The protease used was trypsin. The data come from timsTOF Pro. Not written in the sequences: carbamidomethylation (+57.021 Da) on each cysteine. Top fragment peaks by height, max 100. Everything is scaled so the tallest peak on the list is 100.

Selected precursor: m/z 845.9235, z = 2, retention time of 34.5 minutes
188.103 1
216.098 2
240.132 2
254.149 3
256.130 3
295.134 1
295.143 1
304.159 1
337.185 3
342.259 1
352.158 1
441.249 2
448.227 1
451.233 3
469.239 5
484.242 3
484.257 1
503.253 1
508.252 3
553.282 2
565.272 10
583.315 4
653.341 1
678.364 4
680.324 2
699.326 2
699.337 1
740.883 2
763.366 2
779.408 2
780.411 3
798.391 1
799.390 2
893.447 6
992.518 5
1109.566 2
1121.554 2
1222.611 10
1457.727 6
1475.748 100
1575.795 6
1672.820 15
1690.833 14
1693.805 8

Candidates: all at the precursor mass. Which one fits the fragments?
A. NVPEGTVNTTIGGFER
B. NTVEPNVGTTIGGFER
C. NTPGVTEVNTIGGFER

C fits best.

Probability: 99%
Explained peaks: 188.103 [a2] | 216.098 [b2] | 254.149 [internal-PGV] | 256.130 [internal-TPG] | 295.143 [b3-H2O] | 304.159 [y2] | 352.158 [b4-H2O] | 451.233 [y3] | 469.239 [b5] | 484.242 [internal-PGVTE] | 508.252 [y4] | 565.272 [y5] | 678.364 [y6] | 699.326 [b7] | 779.408 [y7] | 798.391 [b8] | 893.447 [y8] | 992.518 [y9] | 1109.566 [b11-NH3] | 1121.554 [y10] | 1222.611 [y11] | 1457.727 [y14-H2O] | 1475.748 [y14] | 1690.833 [prec]